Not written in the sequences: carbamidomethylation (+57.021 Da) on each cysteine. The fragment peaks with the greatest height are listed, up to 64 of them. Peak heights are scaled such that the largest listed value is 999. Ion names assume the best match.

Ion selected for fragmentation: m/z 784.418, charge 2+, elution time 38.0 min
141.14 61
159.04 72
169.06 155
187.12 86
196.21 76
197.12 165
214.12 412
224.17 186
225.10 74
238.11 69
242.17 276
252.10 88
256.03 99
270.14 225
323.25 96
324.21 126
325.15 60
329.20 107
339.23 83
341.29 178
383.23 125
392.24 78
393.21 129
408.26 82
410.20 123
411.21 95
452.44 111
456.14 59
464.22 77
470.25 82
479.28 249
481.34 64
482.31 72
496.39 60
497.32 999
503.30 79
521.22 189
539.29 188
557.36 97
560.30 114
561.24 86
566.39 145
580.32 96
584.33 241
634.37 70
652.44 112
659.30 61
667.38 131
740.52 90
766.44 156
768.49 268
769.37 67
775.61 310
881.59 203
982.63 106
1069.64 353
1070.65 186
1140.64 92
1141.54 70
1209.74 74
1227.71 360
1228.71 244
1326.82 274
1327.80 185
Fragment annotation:
* 392.24 = y4+
* 479.28 = y5+ +S
* 580.32 = y6+ +T
* 667.38 = y7+ +S
* 768.49 = y8+ +T
* 881.59 = y9+ +L
* 982.63 = y10+ +T
* 1069.64 = y11+ +S
* 1140.64 = y12+ +A
* 1227.71 = y13+ +S
* 1326.82 = y14+ +V
* 242.17 = b2+ +QL
* 341.29 = b3+ +V
* 187.12 = y2-NH3+
* 1209.74 = y13-H2O+
* 224.17 = b2-H2O+
* 323.25 = b3-H2O+
* 324.21 = b3-NH3+
* 481.34 = b5-H2O+
* 482.31 = b5-NH3+
* 214.12 = a2+
* 775.61 = precursor-H2O++
* 769.37 = y8+ 13C
* 1070.65 = y11+ 13C
* 1141.54 = y12+ 13C
* 1228.71 = y13+ 13C
* 1327.80 = y14+ 13C
Proposed peptide: QLVSASTLTSTSTSGK (near certain)
Calculated mass: 1566.8101 Da | Backbone bonds with an ion: 11 of 15 | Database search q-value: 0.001 | Source protein: Uncharacterized protein (Tb08.26E13.370, Q57X13) | Residues: 59-74 | Protein's organism: Trypanosoma brucei | Neutral mass: 1566.821 Da

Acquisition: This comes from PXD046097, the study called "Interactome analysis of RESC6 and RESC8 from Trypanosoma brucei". Sample: Trypanosoma brucei. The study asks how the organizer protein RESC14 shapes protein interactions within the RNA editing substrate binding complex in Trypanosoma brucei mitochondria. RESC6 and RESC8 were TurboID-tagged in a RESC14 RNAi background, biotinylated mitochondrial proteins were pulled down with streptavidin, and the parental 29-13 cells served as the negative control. The enzyme used for digestion was trypsin. Instrument: Orbitrap Fusion Lumos, HCD. Fragments were measured at unit resolution, so match them within 0.5 m/z.